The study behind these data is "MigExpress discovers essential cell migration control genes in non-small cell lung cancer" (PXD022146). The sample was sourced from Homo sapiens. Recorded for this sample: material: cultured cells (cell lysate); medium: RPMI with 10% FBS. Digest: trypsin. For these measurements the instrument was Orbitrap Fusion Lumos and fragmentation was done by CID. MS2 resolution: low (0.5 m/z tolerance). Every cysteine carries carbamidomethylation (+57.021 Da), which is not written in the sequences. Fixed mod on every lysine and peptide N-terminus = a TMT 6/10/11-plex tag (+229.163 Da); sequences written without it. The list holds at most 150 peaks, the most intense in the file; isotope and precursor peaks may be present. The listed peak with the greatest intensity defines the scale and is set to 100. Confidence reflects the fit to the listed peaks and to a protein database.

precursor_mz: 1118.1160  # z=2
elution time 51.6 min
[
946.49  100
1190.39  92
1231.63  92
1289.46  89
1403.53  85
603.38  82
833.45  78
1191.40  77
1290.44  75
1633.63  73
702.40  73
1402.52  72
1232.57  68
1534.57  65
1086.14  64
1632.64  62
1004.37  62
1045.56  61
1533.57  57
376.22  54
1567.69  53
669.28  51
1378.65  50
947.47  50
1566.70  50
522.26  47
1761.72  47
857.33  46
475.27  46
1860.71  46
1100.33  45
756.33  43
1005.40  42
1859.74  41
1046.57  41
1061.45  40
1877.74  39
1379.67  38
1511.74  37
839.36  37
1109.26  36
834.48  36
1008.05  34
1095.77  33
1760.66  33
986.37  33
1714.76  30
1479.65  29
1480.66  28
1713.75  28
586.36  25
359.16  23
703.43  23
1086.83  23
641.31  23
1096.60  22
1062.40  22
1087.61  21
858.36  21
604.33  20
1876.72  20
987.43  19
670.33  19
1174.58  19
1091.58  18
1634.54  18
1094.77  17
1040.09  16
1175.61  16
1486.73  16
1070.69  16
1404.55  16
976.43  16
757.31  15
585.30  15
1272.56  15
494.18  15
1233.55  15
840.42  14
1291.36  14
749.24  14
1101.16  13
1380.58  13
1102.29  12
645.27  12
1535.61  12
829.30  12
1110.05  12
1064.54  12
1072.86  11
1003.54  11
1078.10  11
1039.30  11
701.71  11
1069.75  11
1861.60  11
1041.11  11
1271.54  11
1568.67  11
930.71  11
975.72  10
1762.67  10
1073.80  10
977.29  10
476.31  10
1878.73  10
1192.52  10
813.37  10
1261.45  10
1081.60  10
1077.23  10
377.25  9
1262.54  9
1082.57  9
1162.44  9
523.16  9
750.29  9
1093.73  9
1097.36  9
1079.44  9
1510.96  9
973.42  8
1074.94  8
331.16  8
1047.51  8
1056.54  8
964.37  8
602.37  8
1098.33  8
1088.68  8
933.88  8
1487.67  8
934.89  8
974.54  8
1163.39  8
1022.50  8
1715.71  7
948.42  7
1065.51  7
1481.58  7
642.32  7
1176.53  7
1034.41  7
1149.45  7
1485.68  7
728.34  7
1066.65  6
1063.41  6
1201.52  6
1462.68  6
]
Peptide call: EYFSTFGEVLMVQVK
Certainty: 0.99
Other contenders: none
Formula: C99[13C]8H165N19[15N]2O28S; Explained intensity: 69%; Bond coverage: 13 of 14; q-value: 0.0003; Protein: TAR DNA-binding protein 43 (TARDBP, Q13148); Protein's organism: Homo sapiens; Order taken from the database: E1-Y2
Assignments:
m/z 331.16: a1
m/z 359.16: b1 or y1-NH3
m/z 376.22: y1
m/z 377.25: y1 isotope
m/z 475.27: y2
m/z 476.31: y2 isotope
m/z 494.18: a2
m/z 522.26: b2
m/z 523.16: b2 isotope
m/z 585.30: y3-H2O
m/z 603.38: y3
m/z 604.33: y3 isotope
m/z 641.31: a3
m/z 669.28: b3
m/z 670.33: b3 isotope
m/z 702.40: y4
m/z 703.43: y4 isotope
m/z 728.34: a4
m/z 756.33: b4
m/z 757.31: b4 isotope
m/z 829.30: a5
m/z 833.45: y5
m/z 834.48: y5 isotope
m/z 839.36: b5-H2O
m/z 840.42: b5-H2O isotope
m/z 857.33: b5
m/z 858.36: b5 isotope
m/z 946.49: y6
m/z 947.47: y6 isotope
m/z 976.43: a6
m/z 986.37: b6-H2O
m/z 987.43: b6-H2O isotope
m/z 1004.37: b6
m/z 1005.40: b6 isotope
m/z 1045.56: y7
m/z 1046.57: y7 isotope
m/z 1061.45: b7
m/z 1062.40: b7 isotope
m/z 1109.26: prec-H2O++
m/z 1162.44: a8
m/z 1174.58: y8
m/z 1175.61: y8 isotope
m/z 1190.39: b8
m/z 1191.40: b8 isotope
m/z 1231.63: y9
m/z 1232.57: y9 isotope
m/z 1271.54: b9-H2O
m/z 1289.46: b9
m/z 1290.44: b9 isotope
m/z 1378.65: y10
m/z 1379.67: y10 isotope
m/z 1402.52: b10
m/z 1462.68: y11-NH3
m/z 1479.65: y11
m/z 1480.66: y11 isotope
m/z 1533.57: b11
m/z 1534.57: b11 isotope
m/z 1566.70: y12
m/z 1567.69: y12 isotope
m/z 1632.64: b12
m/z 1633.63: b12 isotope
m/z 1713.75: y13
m/z 1714.76: y13 isotope
m/z 1760.66: b13
m/z 1859.74: b14
m/z 1860.71: b14 isotope